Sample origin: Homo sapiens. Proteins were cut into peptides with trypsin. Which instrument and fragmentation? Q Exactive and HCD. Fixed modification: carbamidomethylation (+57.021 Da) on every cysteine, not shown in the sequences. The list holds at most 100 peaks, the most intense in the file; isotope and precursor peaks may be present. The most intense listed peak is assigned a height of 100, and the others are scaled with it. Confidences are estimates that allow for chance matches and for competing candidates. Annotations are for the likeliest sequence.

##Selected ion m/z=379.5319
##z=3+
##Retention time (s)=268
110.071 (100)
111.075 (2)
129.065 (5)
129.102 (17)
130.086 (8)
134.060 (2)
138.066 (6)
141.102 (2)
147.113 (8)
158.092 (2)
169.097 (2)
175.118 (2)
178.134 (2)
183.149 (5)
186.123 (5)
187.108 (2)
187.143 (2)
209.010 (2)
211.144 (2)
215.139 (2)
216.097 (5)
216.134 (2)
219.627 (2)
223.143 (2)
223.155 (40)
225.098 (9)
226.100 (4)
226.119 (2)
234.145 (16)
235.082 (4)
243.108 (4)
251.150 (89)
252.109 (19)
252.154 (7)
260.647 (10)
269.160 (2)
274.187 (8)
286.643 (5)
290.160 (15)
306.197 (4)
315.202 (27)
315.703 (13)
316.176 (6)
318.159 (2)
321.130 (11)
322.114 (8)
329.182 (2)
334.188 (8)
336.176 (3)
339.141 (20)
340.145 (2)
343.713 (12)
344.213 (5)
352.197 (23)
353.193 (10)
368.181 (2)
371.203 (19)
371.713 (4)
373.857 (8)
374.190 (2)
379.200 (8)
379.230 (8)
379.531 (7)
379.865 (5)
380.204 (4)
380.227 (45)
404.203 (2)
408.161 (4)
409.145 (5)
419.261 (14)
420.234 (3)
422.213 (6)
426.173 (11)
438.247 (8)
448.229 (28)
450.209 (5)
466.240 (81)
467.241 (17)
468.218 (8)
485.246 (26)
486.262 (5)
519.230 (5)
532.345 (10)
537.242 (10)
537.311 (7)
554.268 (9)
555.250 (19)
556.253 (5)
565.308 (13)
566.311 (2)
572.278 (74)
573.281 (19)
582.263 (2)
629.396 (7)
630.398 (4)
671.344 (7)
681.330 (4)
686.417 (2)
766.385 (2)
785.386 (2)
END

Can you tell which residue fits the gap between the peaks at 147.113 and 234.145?
They sit 87.032 apart, and that matches serine (S) (residue mass 87.032).

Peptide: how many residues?
Number of residues: 10.

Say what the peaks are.
147.113,y1 +K
234.145,y2 +S
371.203,y3 +H
485.246,y4 +N
572.278,y5 +S
286.643,y5^2
671.344,y6 +V
336.176,y6^2
785.386,y7 +N
251.150,b2 +HL
352.197,b3 +T
466.240,b4 +N
565.308,b5 +V
766.385,b7 +SN
129.102,y1-18
130.086,y1-17
216.134,y2-18
353.193,y3-18
468.218,y4-17
554.268,y5-18
555.250,y5-17
334.188,b3-18
448.229,b4-18
318.159,b6-17^2
223.155,a2
438.247,a4
537.311,a5
373.857,prec-17^3
379.531,prec^3
169.097,VS-18 internal
187.108,VS internal
187.143,LT-28 internal
215.139,LT internal
216.097,TN internal
225.098,HS internal
252.109,NH internal
321.130,SNH-18 internal
329.182,LTN internal
339.141,SNH internal
426.173,SNHS internal
110.071,immonium H
111.075,immonium H 13C
252.154,b2 13C
340.145,SNH internal 13C
374.190,prec-17^3 13C
379.865,prec^3 13C
467.241,b4 13C
556.253,y5-17 13C
566.311,b5 13C
573.281,y5 13C

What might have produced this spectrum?
1) HLTNVSNHSK	secure, 99%

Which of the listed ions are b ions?
b2, b3, b4, b5 and b7.

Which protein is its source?
Rho GTPase-activating protein 10 (ARHGAP10, A1A4S6), residues 516 to 525.